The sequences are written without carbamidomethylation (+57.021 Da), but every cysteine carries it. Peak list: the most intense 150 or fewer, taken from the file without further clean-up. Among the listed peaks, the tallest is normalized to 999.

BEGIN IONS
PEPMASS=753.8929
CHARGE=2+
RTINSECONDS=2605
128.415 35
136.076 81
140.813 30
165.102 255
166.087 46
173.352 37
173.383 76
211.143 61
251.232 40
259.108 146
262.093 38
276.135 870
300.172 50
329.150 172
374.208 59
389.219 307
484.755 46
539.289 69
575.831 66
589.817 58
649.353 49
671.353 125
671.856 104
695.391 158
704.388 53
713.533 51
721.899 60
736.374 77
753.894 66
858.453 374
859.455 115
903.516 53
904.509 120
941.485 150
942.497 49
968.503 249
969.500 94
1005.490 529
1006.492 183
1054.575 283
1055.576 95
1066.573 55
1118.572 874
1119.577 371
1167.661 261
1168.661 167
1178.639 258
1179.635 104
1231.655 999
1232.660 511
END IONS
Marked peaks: 166.087: y1 | 329.150: y2 | 539.289: y4 | 695.391: y5 | 858.453: y6 | 1005.490: y7 | 1118.572: y8 | 1231.655: y9 | 276.135: b2 | 389.219: b3 | 968.503: b7 | 484.755: b7++ | 1178.639: b9 | 671.353: b10++ | 941.485: y7-CH4SO | 1054.575: y8-CH4SO | 1167.661: y9-CH4SO | 259.108: b2-NH3 | 904.509: b7-CH4SO | 721.899: prec-CH4SO++ | 753.894: prec++ | 211.143: int. PL | 374.208: int. ILM[Oxidation] | 136.076: imm. Y | 671.856: b10++ isotope | 859.455: y6 isotope | 969.500: b7 isotope | 1006.492: y7 isotope | 1055.576: y8-CH4SO isotope | 1119.577: y8 isotope | 1168.661: y9-CH4SO isotope | 1179.635: b9 isotope | 1232.660: y9 isotope
Hits: {"FQILM[Oxidation]YRPLYF": 0.99}
Calculated monoisotopic mass: 1505.7741 Da
Precursor mass error: -1.9 ppm
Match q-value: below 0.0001
Neutral mass: 1505.771 Da
Termini: one end was not made by the enzyme

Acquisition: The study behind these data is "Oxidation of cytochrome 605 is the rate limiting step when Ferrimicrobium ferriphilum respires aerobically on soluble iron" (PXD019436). Derived from Ferrimicrobium acidiphilum DSM 19497. Experimental condition: strain: DSM 19497; material: cells. Digestion enzyme: trypsin. The instrument was Orbitrap Fusion, and the fragmentation method was HCD.